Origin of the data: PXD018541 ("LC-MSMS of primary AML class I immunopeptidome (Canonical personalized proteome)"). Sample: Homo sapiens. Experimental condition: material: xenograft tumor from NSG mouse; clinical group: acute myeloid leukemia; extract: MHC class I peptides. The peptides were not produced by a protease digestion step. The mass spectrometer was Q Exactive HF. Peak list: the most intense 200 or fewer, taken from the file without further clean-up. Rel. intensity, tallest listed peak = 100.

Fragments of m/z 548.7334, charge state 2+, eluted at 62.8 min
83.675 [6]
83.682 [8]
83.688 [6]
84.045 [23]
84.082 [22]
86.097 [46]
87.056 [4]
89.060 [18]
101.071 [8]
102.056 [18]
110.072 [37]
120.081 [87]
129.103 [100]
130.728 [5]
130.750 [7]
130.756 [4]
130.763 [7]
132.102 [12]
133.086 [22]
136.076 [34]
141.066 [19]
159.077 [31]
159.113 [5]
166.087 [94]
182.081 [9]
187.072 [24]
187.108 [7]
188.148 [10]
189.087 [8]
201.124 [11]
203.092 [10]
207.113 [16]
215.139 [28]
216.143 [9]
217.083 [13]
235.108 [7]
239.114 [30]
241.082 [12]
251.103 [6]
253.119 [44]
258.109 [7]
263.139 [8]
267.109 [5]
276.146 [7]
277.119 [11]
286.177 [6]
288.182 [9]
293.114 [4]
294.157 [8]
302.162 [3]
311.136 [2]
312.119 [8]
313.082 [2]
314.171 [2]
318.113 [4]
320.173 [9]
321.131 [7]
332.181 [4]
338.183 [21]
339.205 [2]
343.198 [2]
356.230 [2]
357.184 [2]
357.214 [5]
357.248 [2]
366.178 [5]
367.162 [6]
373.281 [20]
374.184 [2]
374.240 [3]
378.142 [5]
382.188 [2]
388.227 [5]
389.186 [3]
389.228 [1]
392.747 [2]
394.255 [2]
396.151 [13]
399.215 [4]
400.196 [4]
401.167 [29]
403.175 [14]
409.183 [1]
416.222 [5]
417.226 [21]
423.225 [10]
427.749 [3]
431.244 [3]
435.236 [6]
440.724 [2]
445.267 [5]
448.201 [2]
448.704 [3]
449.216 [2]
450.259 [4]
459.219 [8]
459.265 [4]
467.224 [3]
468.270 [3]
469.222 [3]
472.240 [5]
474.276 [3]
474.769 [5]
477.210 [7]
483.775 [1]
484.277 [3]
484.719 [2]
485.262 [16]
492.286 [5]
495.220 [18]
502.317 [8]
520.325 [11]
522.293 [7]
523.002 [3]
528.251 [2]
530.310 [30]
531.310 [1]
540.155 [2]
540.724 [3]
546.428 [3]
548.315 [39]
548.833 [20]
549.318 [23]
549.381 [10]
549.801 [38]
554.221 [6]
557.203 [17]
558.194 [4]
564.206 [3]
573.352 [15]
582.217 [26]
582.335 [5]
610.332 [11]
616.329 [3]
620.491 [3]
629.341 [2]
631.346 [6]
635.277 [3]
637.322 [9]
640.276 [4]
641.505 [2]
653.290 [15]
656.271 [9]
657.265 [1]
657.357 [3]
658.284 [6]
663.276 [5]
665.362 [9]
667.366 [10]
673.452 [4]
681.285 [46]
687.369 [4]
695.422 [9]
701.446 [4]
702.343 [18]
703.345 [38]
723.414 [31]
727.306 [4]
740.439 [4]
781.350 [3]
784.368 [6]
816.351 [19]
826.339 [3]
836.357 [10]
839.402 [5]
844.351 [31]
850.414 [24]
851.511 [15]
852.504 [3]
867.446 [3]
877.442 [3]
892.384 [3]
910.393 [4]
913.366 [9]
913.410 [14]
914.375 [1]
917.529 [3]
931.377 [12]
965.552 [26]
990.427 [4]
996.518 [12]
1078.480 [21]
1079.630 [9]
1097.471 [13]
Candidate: GEEEHVYSF
Est. probability: 0.99
Alternatives: none found
Calculated mass: 1095.4509 Da
Intensity explained: 30%
Source protein: Paxillin (PXN, P49023)
Species: Homo sapiens
Neutral mass: 1095.452 Da
Stretches of unproven order: G1-E2, E4-H5
Peak assignments: 84.045: E-H2O immonium; 102.056: E immonium; 110.072: H immonium; 120.081: F immonium; 136.076: Y immonium; 159.077: a2; 166.087: y1; 187.072: b2; 235.108: y2-H2O; 253.119: y2; 366.178: internal EHV; 378.142: internal EEH-H2O; 396.151: internal EEH; 400.196: internal HVY; 495.220: internal EEHV; 554.221: a5; 564.206: b5-H2O; 582.217: b5; 653.290: a6; 663.276: b6-H2O; 681.285: b6; 781.350: y6; 816.351: a7; 826.339: b7-H2O; 844.351: b7; 892.384: y7-H2O; 910.393: y7; 913.366: b8-H2O; 914.375: b8-H2O isotope; 931.377: b8